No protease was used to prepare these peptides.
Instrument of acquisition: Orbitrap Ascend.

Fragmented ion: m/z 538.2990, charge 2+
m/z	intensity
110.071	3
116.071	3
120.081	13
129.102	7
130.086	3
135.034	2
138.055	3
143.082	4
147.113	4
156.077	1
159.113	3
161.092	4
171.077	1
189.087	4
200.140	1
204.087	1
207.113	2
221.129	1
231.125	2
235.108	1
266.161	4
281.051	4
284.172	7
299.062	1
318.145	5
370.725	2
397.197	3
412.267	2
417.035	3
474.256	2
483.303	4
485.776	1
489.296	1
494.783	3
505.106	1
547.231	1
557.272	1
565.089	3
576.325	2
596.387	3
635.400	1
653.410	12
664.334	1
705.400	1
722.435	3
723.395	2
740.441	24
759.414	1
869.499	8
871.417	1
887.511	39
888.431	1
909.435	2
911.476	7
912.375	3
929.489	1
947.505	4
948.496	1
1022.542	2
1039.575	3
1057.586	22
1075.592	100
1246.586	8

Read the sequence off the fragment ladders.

The precursor at m/z 538.2990, charge 2+, has a neutral mass of 1074.583 Da.

y series, C-terminal end first, starting from the mass of water plus a proton (19.018):
y1 147.113: +128.095 = K
y2 284.172: +137.059 = H
y3 412.267: +128.095 = K
y4 483.303: +71.036 = A
y5 596.387: +113.084 = L/I
y6 653.410: +57.023 = G
y7 740.441: +87.031 = S
y8 887.511: +147.070 = F
The whole peptide (MH+) lies 188.08 above the last y ion, matching a mass that would fit G + M, or S + T

The b series is read from the N-terminus and starts from a proton (1.007):
b2 189.087: +188.080 = a mass that would fit G + M, or S + T
b? 664.334: +475.247 = residues left unassigned
b? 929.489: +265.155 = a mass that would fit H + K
Spacing between the final b ion and MH+ minus water: 128.09 = K

So far the sequence reads [gap 188.080]FSGLAKHK, with masses in place of the unread parts. Leu and Ile weigh the same, so both are written L.

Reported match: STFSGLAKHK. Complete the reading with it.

188.080 Da is ST, whose residues add up to 188.080.
The peptide's calculated mass is 1074.582 Da.

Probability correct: 0.99
What each peak is: {"parent": 1075.592, "y8": 887.511, "y7": 740.441, "immonium F": 120.081, "y6": 653.410, "y8-H2O": 869.499, "y1-H2O": 129.102, "y2": 284.172, "b9-H2O": 911.476, "b3-H2O": 318.145, "b2": 189.087, "a2": 161.092, "y2-H2O": 266.161, "y4": 483.303, "y1": 147.113, "y1-NH3": 130.086, "y7-H2O": 722.435, "y5": 596.387, "y9^2+": 494.783, "immonium H": 110.071, "y7^2+": 370.725, "y3": 412.267, "int. FS-CO": 207.113, "int. AK": 200.140, "b2-H2O": 171.077, "y9-H2O^2+": 485.776, "b7": 664.334, "b9": 929.489, "int. FS": 235.108}